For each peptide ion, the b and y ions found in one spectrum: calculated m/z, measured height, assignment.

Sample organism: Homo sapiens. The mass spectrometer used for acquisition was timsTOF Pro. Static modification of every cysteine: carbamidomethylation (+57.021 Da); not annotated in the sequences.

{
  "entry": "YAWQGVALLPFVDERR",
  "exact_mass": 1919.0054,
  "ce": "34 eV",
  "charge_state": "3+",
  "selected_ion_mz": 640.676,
  "mass_to_charge": [235.108, 331.220, 411.217, 421.187, 459.743, 460.263, 516.285, 549.246, 572.827, 575.290, 606.267, 608.346, 657.880, 674.358, 686.391, 750.420, 776.373, 821.426, 843.460, 878.978, 918.479, 1031.563],
  "ab": [304, 196, 172, 128, 716, 400, 300, 92, 216, 100, 100, 332, 388, 208, 1000, 892, 128, 236, 420, 232, 288, 108],
  "label": ["b2", "y2", "y6++", "b3", "y7++", "y3", "y8++", "b4", "y9++", "y4", "b5", "y10++", "y11++", "y5", "y12++", "y13++", "b7", "y6", "y14++", "y15++", "y7", "y8"]
}

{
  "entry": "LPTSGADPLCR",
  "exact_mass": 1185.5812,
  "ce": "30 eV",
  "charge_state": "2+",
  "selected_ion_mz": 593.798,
  "mass_to_charge": [211.144, 456.245, 545.286, 642.309, 660.313, 731.350, 788.372, 875.404, 976.452],
  "ab": [817, 621, 1000, 350, 380, 562, 307, 328, 453],
  "label": ["b2", "b5", "y4", "b7", "y5", "y6", "y7", "y8", "y9"]
}

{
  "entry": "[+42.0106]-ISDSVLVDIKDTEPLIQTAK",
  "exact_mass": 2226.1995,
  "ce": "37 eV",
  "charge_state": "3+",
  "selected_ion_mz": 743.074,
  "mass_to_charge": [243.134, 319.198, 358.161, 385.742, 445.193, 447.256, 544.261, 560.340, 614.327, 622.348, 657.345, 673.424, 678.890, 729.372, 736.404, 756.414, 770.477, 785.938, 842.480, 871.441, 892.014, 899.520, 935.530, 955.012, 993.044, 1000.567, 1036.560, 1115.594, 1243.689, 1356.773, 1471.800],
  "ab": [424, 472, 625, 625, 819, 688, 382, 382, 562, 514, 271, 181, 500, 444, 417, 354, 833, 76, 1000, 160, 472, 188, 292, 312, 875, 285, 868, 417, 403, 188, 264],
  "label": ["b2", "y3", "b3", "y7++", "b4", "y4", "b5", "y5", "b11++", "y11++", "b6", "y6", "y12++", "b13++", "y13++", "b7", "y7", "y14++", "y15++", "b8", "y16++", "y8", "y17++", "b17++", "y18++", "y9", "y19++", "y10", "y11", "y12", "y13"]
}

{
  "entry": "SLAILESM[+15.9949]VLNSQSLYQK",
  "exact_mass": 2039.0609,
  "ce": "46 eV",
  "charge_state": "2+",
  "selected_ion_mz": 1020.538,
  "mass_to_charge": [272.160, 275.171, 385.245, 438.235, 498.329, 551.319, 627.371, 638.351, 714.403, 766.409, 853.441, 861.439, 960.507, 967.484, 1073.591, 1080.568, 1179.637, 1274.666, 1326.672, 1402.725, 1413.704, 1542.747],
  "ab": [983, 446, 893, 306, 562, 760, 240, 421, 636, 248, 215, 372, 364, 479, 545, 1000, 372, 91, 256, 355, 256, 83],
  "label": ["b3", "y2", "b4", "y3", "b5", "y4", "b6", "y5", "b7", "y6", "y7", "b8", "b9", "y8", "b10", "y9", "y10", "b12", "y11", "b13", "y12", "y13"]
}

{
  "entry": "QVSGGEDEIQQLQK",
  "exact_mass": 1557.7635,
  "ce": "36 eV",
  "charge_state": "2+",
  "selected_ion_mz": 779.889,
  "mass_to_charge": [228.134, 275.171, 315.166, 388.255, 429.209, 516.314, 558.252, 644.373, 673.279, 757.457, 802.321, 886.499, 915.405, 1001.526, 1130.569, 1171.523, 1187.590, 1244.612, 1331.644],
  "ab": [218, 545, 192, 378, 269, 660, 192, 1000, 289, 385, 494, 160, 269, 442, 301, 83, 532, 173, 83],
  "label": ["b2", "y2", "b3", "y3", "b5", "y4", "b6", "y5", "b7", "y6", "b8", "y7", "b9", "y8", "y9", "b11", "y10", "y11", "y12"]
}

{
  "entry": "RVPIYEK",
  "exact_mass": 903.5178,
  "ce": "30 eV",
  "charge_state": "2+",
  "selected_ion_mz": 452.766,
  "mass_to_charge": [256.177, 276.155, 353.230, 439.219, 466.314, 552.303, 629.377, 649.356, 748.424, 758.420],
  "ab": [148, 184, 182, 155, 1000, 76, 348, 88, 57, 107],
  "label": ["b2", "y2", "b3", "y3", "b4", "y4", "b5", "y5", "y6", "b6"]
}

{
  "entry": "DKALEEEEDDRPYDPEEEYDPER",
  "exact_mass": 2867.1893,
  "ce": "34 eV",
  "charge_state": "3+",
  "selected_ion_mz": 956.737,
  "mass_to_charge": [401.214, 428.250, 516.241, 582.246, 665.792, 679.305, 686.336, 769.818, 808.347, 847.868, 853.363, 905.382, 937.390, 944.421, 1027.417, 1059.448, 1091.938, 1156.459, 1163.485, 1220.980, 1234.498, 1278.512, 1313.041, 1347.546, 1538.628],
  "ab": [1000, 527, 561, 527, 791, 330, 703, 583, 428, 637, 758, 264, 461, 824, 692, 308, 813, 714, 154, 494, 264, 505, 472, 330, 231],
  "label": ["y3", "b4", "y4", "y9++", "b11++", "y5", "b6", "y12++", "y6", "y13++", "b14++", "y14++", "y7", "b8", "y16++", "b9", "y17++", "y18++", "y9", "y19++", "b20++", "y10", "y21++", "b22++", "y12"]
}

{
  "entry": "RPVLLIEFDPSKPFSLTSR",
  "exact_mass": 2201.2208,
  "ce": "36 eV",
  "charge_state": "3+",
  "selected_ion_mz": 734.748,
  "mass_to_charge": [254.161, 353.230, 363.199, 404.222, 411.266, 466.314, 468.269, 476.283, 511.785, 542.313, 560.311, 563.315, 579.398, 590.840, 617.825, 691.359, 692.482, 698.403, 710.383, 746.930, 755.880, 807.436, 812.422, 820.464, 821.524, 920.522, 935.531, 968.593, 1022.563, 1023.567, 1083.620, 1119.616, 1234.643, 1267.704],
  "ab": [328, 168, 401, 316, 227, 120, 227, 188, 185, 213, 908, 260, 378, 165, 219, 300, 177, 193, 322, 98, 98, 1000, 216, 325, 302, 216, 118, 81, 118, 177, 423, 185, 70, 115],
  "label": ["b2", "b3", "y3", "y7++", "b7++", "b4", "y8++", "y4", "y9++", "b9++", "y10++", "y5", "b5", "b10++", "y11++", "y12++", "b6", "b12++", "y6", "b13++", "y13++", "y7", "y14++", "b14++", "b7", "b16++", "y8", "b8", "y9", "y18++", "b9", "y10", "y11", "b11"]
}

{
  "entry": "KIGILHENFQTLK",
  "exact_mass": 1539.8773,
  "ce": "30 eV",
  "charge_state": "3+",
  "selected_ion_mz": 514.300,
  "mass_to_charge": [260.197, 361.245, 489.303, 508.762, 525.376, 526.798, 565.304, 590.827, 636.372, 641.351, 650.356, 662.435, 706.898, 750.414, 791.477, 879.457, 905.520, 1016.516, 1129.600, 1242.684],
  "ab": [904, 289, 506, 1000, 783, 554, 795, 1000, 410, 783, 614, 639, 795, 855, 530, 675, 530, 361, 952, 120],
  "label": ["y2", "y3", "y4", "y8++", "b5", "b9++", "y9++", "b10++", "y5", "b11++", "y11++", "b6", "y12++", "y6", "b7", "y7", "b8", "y8", "y9", "y10"]
}

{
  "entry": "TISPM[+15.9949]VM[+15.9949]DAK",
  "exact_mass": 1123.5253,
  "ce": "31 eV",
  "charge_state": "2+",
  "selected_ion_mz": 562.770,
  "mass_to_charge": [399.224, 480.212, 546.259, 579.281, 726.316, 823.369, 910.401],
  "ab": [342, 613, 1000, 216, 549, 496, 514],
  "label": ["b4", "y4", "b5", "y5", "y6", "y7", "y8"]
}

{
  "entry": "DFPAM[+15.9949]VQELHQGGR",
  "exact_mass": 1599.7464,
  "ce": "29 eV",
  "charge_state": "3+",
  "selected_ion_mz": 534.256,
  "mass_to_charge": [277.643, 289.162, 334.185, 398.707, 417.220, 431.193, 462.736, 512.270, 554.279, 585.788, 621.306, 667.363, 669.833, 796.406, 924.465, 1023.533, 1170.568],
  "ab": [781, 719, 702, 1000, 588, 456, 526, 535, 535, 781, 833, 816, 438, 535, 342, 404, 219],
  "label": ["y5++", "y3", "y6++", "y7++", "y4", "b4", "y8++", "y9++", "y5", "y10++", "y11++", "y6", "y12++", "y7", "y8", "y9", "y10"]
}